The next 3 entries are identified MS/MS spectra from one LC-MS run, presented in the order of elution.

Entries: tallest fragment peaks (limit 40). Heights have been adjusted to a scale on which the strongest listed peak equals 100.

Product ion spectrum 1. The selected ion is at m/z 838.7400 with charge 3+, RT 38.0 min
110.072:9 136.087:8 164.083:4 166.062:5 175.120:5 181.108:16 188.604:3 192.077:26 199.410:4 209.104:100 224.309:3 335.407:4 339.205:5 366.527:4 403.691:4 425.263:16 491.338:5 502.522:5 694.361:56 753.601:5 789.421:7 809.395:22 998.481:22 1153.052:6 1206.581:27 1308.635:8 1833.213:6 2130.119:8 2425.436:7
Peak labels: y1 +R at 175.120, y3 +HL at 425.263, y6 +GPD at 694.361, y7 +D at 809.395, y21(2+) at 1153.052, b2 +AH at 209.104, b7 at 789.421, b11 at 1206.581, a2 at 181.108, internal PLQ at 339.205, immonium H at 110.072
Match: AHPLQLEQSSDPSNSIDGPDHLR at M+1, 85%; alternatively something else, 15%

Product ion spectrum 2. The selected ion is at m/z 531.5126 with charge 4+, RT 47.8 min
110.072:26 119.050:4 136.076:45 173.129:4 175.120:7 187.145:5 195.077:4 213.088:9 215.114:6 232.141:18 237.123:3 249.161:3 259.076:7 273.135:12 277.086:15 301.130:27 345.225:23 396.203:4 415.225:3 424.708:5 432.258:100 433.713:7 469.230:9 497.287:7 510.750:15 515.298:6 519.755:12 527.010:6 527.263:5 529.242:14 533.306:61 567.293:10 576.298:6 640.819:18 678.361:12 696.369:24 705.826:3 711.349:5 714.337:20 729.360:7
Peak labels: y1 +R at 175.120, y2 +G at 232.141, y3 +I at 345.225, y4 +S at 432.258, y5 +T at 533.306, y6 +Y at 696.369, b2 +HY at 301.130, b4 +LD at 529.242, b6 +LS at 729.360, b7(2+) +H at 433.713, b8(2+) +A at 469.230, b9(2+) +T at 519.755, b10(2+) +I at 576.298, b11(2+) +E at 640.819, b12(2+) +M(ox) at 714.337, y2-NH3 at 215.114, y5-H2O at 515.298, y6-H2O at 678.361, b3-H2O at 396.203, b6-H2O at 711.349, b7-H2O(2+) at 424.708, b9-H2O(2+) at 510.750, b10-H2O(2+) at 567.293, a2 at 273.135, prec-H2O(4+) at 527.010, internal EM(ox)-H2O at 259.076, internal EM(ox) at 277.086, immonium H at 110.072, immonium Y at 136.076, prec-H2O(4+) isotope at 527.263
Match: HYLDLSHATIEM(ox)YTSIGR, 99%

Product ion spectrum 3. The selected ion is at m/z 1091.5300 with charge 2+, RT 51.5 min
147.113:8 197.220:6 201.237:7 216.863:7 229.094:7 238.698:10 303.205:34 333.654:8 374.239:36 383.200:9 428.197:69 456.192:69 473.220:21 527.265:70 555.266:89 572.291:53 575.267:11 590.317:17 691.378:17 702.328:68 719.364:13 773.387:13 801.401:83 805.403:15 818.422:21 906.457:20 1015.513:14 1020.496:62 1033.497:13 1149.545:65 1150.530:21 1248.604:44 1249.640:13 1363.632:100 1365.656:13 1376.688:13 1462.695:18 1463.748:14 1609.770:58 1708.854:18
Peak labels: y1 +K at 147.113, y3 +GV at 303.205, y4 +A at 374.239, y6 +SE at 590.317, y8 +NT at 805.403, y9 +T at 906.457, y10 +N at 1020.496, y11 +E at 1149.545, y11(2+) at 575.267, y12 +V at 1248.604, y13 +D at 1363.632, y14 +V at 1462.695, y15 +F at 1609.770, y16 +V at 1708.854, b3 +GGN at 229.094, b5 +ML at 473.220, b6 +V at 572.291, b7 +F at 719.364, b8 +V at 818.422, b5-NH3 at 456.192, b6-NH3 at 555.266, b7-NH3 at 702.328, b8-NH3 at 801.401
Match: GGNMLVFVDVENTNTSEAGVK at M+1, 90%

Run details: Sample: Homo sapiens. Digestion enzyme: trypsin. Precursor fragmentation: HCD.